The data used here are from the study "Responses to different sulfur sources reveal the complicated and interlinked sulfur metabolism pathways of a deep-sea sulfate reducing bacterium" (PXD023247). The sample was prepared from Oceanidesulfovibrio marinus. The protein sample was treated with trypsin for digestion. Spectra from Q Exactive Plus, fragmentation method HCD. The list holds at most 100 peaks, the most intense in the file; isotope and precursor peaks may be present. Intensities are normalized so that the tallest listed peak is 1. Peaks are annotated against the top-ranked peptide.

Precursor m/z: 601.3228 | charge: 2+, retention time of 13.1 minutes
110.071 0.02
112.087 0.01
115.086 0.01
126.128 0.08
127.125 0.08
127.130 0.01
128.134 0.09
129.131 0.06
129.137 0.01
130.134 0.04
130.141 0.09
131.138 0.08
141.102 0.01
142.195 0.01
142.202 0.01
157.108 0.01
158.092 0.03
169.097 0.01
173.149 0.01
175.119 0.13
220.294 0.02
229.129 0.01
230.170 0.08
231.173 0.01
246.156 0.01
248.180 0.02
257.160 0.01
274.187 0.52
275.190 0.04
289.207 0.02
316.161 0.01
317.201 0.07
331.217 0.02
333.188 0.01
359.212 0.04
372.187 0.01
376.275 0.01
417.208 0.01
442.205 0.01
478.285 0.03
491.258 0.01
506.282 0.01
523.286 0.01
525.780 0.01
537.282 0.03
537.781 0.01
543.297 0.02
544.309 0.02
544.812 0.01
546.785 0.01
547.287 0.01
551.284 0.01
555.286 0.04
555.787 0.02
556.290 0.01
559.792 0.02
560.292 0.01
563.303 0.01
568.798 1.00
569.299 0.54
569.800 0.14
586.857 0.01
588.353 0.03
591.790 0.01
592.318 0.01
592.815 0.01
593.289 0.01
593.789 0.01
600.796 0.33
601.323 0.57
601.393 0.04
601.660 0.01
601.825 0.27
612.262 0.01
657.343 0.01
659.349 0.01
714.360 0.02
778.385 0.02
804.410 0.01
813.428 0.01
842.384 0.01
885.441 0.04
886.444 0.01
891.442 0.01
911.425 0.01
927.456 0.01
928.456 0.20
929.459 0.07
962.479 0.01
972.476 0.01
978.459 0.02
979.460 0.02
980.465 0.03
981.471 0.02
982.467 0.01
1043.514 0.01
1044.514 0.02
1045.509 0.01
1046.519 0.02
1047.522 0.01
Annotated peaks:
175.12,y1
274.19,y2
659.35,y6
885.44,y8
317.20,b1
543.30,b3
657.34,b4
714.36,b5
813.43,b6
928.46,b7
157.11,y1-H2O
158.09,y1-NH3
257.16,y2-NH3
372.19,y3-NH3
911.43,b7-NH3
289.21,a1
592.32,precursor-H2O^2
601.32,precursor^2
612.26,int(PENGVD)
112.09,immonium R-NH3
230.17,whole tag
126.13,reporter ion
127.13,reporter ion
127.13,reporter ion
128.13,reporter ion
129.13,reporter ion
129.14,reporter ion
130.13,reporter ion
130.14,reporter ion
131.14,reporter ion
231.17,whole tag iso1
275.19,y2 iso1
592.82,precursor-H2O^2 iso1
601.83,precursor^2 iso1
886.44,y8 iso1
929.46,b7 iso1
Top candidate: [+229.1629]-SPENGVDVR
Confidence in the match: 99%
Lower-ranked matches: -
Modifications: a TMT 6/10/11-plex tag on the N-terminus
Calculated mass: 1200.6302 Da
Share of listed intensity explained: 49%
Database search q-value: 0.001
Source protein: Alkyl hydroperoxide reductase C (DQK91_16965, A0A6P1ZCI2)
Protein positions: 154-162
Taxon: Oceanidesulfovibrio marinus
Neutral mass: 1200.631 Da
Order not fixed by the main ion series: P2-E3